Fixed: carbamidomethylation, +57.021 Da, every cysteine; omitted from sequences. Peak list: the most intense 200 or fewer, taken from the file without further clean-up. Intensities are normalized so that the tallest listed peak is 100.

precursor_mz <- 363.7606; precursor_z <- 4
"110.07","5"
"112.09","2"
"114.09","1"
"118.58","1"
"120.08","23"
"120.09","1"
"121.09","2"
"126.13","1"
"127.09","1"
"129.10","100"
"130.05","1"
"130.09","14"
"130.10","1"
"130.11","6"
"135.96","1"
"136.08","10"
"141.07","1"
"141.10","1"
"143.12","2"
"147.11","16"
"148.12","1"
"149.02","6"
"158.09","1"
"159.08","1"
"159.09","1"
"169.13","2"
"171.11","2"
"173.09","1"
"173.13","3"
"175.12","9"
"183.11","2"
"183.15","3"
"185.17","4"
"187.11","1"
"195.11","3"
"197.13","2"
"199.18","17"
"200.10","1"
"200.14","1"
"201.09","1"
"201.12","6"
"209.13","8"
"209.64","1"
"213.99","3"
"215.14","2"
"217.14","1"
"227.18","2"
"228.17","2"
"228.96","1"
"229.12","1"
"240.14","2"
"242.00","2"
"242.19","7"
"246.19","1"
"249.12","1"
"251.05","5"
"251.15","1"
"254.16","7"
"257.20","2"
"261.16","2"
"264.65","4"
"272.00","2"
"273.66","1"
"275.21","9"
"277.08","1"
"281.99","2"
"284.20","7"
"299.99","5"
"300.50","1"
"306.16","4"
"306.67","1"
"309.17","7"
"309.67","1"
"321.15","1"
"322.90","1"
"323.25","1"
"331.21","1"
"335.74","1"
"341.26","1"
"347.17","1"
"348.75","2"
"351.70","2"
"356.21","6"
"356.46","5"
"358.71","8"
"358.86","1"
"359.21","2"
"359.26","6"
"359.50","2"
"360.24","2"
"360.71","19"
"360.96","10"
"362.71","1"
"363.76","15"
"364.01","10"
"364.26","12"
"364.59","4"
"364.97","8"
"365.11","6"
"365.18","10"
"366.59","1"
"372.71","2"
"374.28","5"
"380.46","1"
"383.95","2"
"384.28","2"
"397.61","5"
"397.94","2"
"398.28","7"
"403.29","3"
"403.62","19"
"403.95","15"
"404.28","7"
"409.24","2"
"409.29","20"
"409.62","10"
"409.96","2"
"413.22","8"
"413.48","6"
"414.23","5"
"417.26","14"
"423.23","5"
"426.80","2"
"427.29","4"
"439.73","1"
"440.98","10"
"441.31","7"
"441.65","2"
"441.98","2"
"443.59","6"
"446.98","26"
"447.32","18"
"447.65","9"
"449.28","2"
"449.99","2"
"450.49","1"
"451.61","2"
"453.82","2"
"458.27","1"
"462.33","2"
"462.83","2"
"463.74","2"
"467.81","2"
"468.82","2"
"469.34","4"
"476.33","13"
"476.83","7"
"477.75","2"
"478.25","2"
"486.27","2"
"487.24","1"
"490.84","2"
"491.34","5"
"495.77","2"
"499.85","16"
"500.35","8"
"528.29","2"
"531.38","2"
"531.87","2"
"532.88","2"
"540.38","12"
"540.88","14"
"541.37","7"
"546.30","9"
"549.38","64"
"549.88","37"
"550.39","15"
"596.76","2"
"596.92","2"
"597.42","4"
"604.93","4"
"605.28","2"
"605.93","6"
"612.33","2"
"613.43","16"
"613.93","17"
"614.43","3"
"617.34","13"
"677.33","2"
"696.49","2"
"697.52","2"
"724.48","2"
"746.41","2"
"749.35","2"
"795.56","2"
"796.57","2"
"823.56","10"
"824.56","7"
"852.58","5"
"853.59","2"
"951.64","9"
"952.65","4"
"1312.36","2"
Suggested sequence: ILKVIRKNIVKK
Posterior probability: 0.50
Other possibilities: ILKVIRKNLVKK (prob. 0.50)
The I/L forms fit the peaks equally well.
Precursor neutral mass: 1451.013 Da
Marked peaks for the leading candidate:
| m/z | ion |
|---|---|
| 147.11 | y1+ |
| 275.21 | y2+ |
| 374.28 | y3+ |
| 499.85 | y8++ |
| 549.38 | y9++ |
| 366.59 | y9+++ |
| 613.43 | y10++ |
| 409.29 | y10+++ |
| 446.98 | y11+++ |
| 227.18 | b2+ |
| 129.10 | y1-H2O+ |
| 130.09 | y1-NH3+ |
| 257.20 | y2-H2O+ |
| 491.34 | y8-NH3++ |
| 540.88 | y9-NH3++ |
| 169.13 | b3-H2O++ |
| 199.18 | a2+ |
| 359.26 | prec-H2O++++ |
| 359.50 | prec-NH3++++ |
| 363.76 | prec++++ |
| 341.26 | internal LKV |
| 112.09 | imm(R-NH3) |
| 148.12 | y1+ isotope |
| 364.01 | prec++++ isotope |
| 364.26 | prec++++ 2nd isotope |
| 409.62 | y10+++ isotope |
| 409.96 | y10+++ 2nd isotope |
| 447.32 | y11+++ isotope |
| 447.65 | y11+++ 2nd isotope |
| 500.35 | y8++ isotope |
| 541.37 | y9-NH3++ isotope |
| 549.88 | y9++ isotope |
| 550.39 | y9++ 2nd isotope |
| 613.93 | y10++ isotope |
| 614.43 | y10++ 2nd isotope |

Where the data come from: Species of origin: Homo sapiens. The proteins had been digested by trypsin. Fragmentation by HCD.